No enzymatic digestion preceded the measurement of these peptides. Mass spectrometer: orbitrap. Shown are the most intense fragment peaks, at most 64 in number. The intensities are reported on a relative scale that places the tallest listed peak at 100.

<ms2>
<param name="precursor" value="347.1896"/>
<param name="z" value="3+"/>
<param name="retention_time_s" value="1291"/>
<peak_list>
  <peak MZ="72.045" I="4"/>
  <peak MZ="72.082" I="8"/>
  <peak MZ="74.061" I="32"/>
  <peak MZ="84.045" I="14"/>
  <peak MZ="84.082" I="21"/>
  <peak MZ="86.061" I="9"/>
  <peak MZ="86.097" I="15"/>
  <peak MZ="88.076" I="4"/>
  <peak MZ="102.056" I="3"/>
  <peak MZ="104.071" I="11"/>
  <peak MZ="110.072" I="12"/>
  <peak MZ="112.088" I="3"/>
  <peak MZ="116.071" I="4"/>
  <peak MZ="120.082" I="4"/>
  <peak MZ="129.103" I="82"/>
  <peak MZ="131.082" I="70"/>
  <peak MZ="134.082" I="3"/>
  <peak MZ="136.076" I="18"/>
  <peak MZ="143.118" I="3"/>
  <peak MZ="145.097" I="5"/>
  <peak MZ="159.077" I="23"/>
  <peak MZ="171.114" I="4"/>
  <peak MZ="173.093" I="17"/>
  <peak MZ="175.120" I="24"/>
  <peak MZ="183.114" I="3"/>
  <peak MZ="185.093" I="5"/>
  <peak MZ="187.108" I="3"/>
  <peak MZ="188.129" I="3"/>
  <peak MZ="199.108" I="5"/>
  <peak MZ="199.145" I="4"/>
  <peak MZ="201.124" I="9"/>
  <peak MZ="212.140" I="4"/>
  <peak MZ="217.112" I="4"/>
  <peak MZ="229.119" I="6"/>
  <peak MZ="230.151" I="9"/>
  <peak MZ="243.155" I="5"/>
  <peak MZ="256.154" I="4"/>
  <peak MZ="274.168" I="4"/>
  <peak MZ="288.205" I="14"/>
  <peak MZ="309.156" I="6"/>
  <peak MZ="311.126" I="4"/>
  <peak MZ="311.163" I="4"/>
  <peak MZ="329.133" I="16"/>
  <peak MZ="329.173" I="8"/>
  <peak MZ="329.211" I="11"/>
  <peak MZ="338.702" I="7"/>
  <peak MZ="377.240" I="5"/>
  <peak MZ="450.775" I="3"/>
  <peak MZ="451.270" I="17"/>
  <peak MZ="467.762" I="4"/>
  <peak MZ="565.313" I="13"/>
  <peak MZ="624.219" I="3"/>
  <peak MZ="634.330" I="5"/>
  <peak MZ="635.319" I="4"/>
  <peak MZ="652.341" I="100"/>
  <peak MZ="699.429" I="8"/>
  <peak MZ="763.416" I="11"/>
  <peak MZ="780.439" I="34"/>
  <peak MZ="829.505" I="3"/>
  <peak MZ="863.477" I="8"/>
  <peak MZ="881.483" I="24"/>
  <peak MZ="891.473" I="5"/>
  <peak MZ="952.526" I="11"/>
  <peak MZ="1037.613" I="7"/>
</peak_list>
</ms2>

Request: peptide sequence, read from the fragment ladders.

Converting the precursor at m/z 347.1896 (3+) to neutral mass gives 1038.547 Da.

In the y series, reading runs from the C-terminus and begins at water plus a proton (19.018):
y1 175.120: +156.102 = R
y2 288.205: +113.085 = L/I
y3 451.270: +163.065 = Y
y4 565.313: +114.043 = N
y5 652.341: +87.028 = S
y6 780.439: +128.098 = K
y7 881.483: +101.044 = T
y8 952.526: +71.043 = A
Last y -> MH+ (whole peptide): 87.03 = S

Assigned peptide SATKSNYLR, theoretical mass 1038.546 Da. The masses do not tell L from I, so that choice is not read from the ladders.

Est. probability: 0.99
Fragment annotation: 74.061 imm. T | 84.082 imm. K-NH3 | 86.097 imm. L/I | 112.088 imm. R-NH3 | 131.082 a2 | 136.076 imm. Y | 145.097 internal-AT-CO | 159.077 b2 | 173.093 internal-AT | 175.120 y1 | 212.140 internal-TK-H2O | 230.151 internal-TK | 288.205 y2 | 451.270 y3 | 467.762 y8-H2O^2 | 565.313 y4 | 634.330 y5-H2O | 635.319 y5-NH3 | 652.341 y5 | 763.416 y6-NH3 | 780.439 y6 | 863.477 y7-H2O | 881.483 y7 | 952.526 y8